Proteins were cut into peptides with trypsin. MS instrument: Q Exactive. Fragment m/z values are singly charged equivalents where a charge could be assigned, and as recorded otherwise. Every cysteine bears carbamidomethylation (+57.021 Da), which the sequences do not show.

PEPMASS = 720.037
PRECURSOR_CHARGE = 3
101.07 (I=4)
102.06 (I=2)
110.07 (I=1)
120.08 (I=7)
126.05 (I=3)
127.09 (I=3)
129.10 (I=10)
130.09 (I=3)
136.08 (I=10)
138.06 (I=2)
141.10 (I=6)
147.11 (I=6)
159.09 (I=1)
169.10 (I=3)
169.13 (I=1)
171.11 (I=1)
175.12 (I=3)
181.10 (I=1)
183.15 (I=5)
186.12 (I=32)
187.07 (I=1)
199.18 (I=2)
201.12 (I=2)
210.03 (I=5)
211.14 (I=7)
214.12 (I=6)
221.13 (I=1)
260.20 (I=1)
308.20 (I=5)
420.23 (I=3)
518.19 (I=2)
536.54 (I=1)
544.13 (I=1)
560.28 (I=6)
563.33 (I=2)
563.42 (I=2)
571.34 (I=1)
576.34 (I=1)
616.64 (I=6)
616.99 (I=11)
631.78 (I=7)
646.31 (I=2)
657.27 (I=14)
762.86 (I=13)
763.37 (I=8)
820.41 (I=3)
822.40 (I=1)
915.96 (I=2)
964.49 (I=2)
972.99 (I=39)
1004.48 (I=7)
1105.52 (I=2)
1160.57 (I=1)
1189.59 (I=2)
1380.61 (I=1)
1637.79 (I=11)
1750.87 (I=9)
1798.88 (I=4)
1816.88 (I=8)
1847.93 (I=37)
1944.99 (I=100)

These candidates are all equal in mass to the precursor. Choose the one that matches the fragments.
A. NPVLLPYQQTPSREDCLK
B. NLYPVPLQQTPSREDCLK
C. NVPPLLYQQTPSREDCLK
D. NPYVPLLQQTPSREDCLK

Pick C, NVPPLLYQQTPSREDCLK.

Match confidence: confident, 99%
Annotation: {"imm(Q)": 101.07, "imm(E)": 102.06, "y1-H2O": 129.10, "y1-NH3": 130.09, "imm(Y)": 136.08, "y1": 147.11, "internal-PL-CO": 183.15, "a2": 186.12, "internal-PL": 211.14, "b2": 214.12, "y2": 260.20, "internal-PPL": 308.20, "y3": 420.23, "internal-EDCL": 518.19, "y15(3+)": 616.64, "y12(2+)": 762.86, "y6": 820.41, "y15-NH3(2+)": 915.96, "y16-NH3(2+)": 964.49, "y16(2+)": 972.99, "y8": 1004.48, "y9": 1105.52, "y13": 1637.79, "y14": 1750.87, "y15": 1847.93, "y16": 1944.99}